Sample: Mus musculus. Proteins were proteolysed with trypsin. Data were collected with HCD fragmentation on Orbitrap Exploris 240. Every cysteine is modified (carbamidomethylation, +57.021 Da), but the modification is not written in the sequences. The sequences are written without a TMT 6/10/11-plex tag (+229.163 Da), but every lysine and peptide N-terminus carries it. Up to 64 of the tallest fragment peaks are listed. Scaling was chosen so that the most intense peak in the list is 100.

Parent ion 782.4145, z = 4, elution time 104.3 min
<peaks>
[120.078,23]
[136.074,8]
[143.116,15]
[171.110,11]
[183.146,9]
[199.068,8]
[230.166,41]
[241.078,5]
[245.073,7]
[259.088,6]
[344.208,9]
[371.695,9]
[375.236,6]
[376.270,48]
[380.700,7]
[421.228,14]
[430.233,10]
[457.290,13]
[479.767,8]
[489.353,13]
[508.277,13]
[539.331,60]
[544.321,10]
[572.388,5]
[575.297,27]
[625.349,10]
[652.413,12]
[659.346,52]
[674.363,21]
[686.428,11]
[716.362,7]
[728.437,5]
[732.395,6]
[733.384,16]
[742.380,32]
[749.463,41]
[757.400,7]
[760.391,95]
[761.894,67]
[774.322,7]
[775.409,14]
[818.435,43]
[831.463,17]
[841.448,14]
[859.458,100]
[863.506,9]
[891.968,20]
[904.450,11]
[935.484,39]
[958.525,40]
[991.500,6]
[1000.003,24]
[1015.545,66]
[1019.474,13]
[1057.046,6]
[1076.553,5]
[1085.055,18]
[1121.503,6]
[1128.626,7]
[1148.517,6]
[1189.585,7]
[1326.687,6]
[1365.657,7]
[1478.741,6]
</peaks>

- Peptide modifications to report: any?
  Modifications to report: none.

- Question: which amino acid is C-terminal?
  K, that is, lysine.

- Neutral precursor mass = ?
  3125.629 Da, where the mass equals 4 times (m/z − 1.00728).

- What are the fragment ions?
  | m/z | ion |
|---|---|
| 376.270 | y1 |
| 539.331 | y2 |
| 652.413 | y3 |
| 749.463 | y4 |
| 375.236 | y4²⁺ |
| 863.506 | y5 |
| 625.349 | y8²⁺ |
| 733.384 | y10²⁺ |
| 761.894 | y11²⁺ |
| 818.435 | y12²⁺ |
| 891.968 | y13²⁺ |
| 935.484 | y14²⁺ |
| 1000.003 | y15²⁺ |
| 1085.055 | y17²⁺ |
| 344.208 | b1 |
| 457.290 | b2 |
| 544.321 | b3 |
| 659.346 | b4 |
| 760.391 | b5 |
| 859.458 | b6 |
| 958.525 | b7 |
| 1015.545 | b8 |
| 1128.626 | b9 |
| 1189.585 | b20²⁺ |
| 991.500 | y15-NH3²⁺ |
| 742.380 | b5-H2O |
| 841.448 | b6-H2O |
| 1326.687 | b11-H2O |
| 732.395 | a5 |
| 831.463 | a6 |
| 143.116 | int(GL-CO) |
| 171.110 | int(GL) |
| 120.078 | imm. F |
| 136.074 | imm. Y |
| 230.166 | intact tag |

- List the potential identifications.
  1. NLSDTVVGLESFIGSERETNPLYK [0.99]

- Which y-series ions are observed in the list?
  y1, y2, y3, y4, y5, y8, y10, y11, y12, y13, y14, y15 and y17.

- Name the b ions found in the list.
  b1, b2, b3, b4, b5, b6, b7, b8, b9 and b20.

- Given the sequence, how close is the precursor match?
  The calculated m/z equals 782.4235; accordingly, the error equals -11.5 ppm.

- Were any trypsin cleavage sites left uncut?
  Yes: after R17 (1 in all).